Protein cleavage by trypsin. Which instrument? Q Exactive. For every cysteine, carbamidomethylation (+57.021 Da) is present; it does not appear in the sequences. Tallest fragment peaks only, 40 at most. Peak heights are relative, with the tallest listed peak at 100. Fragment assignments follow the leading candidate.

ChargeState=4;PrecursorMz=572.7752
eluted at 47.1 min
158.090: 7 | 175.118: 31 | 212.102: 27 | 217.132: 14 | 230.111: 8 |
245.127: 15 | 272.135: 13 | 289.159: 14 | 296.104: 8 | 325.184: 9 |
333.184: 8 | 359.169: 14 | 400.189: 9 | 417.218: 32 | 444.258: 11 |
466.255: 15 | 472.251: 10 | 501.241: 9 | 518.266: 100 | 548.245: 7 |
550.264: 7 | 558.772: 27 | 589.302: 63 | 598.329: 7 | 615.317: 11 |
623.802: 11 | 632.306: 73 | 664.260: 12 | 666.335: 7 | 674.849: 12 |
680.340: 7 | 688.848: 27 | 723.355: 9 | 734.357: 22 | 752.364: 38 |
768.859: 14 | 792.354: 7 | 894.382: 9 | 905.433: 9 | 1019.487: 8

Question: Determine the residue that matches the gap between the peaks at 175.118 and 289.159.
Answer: Delta = 114.041; match: asparagine (N) (residue mass 114.043).

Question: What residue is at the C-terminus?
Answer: Arginine (R)

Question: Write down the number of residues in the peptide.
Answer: It has 19 residues.

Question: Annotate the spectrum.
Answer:
| m/z | ion |
|---|---|
| 175.118 | y1 |
| 289.159 | y2 |
| 417.218 | y3 |
| 518.266 | y4 |
| 589.302 | y5 |
| 752.364 | y6 |
| 245.127 | b2 |
| 359.169 | b3 |
| 472.251 | b4 |
| 632.306 | b11(2+) |
| 688.848 | b12(2+) |
| 768.859 | b13(2+) |
| 158.090 | y1-NH3 |
| 272.135 | y2-NH3 |
| 400.189 | y3-NH3 |
| 501.241 | y4-NH3 |
| 734.357 | y6-H2O |
| 894.382 | y7-H2O |
| 680.340 | b12-NH3(2+) |
| 217.132 | a2 |
| 444.258 | a4 |
| 212.102 | int PN |
| 230.111 | int TQ |
| 325.184 | int PNI |

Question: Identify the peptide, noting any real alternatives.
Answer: {"FPNIKGPHQEDICYATQNR": 0.99}

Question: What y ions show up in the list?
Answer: y1, y2, y3, y4, y5 and y6.

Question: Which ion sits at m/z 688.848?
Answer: m/z 688.848, ion b12(2+), the first 12 residues (FPNIKGPHQEDI), charge 2+.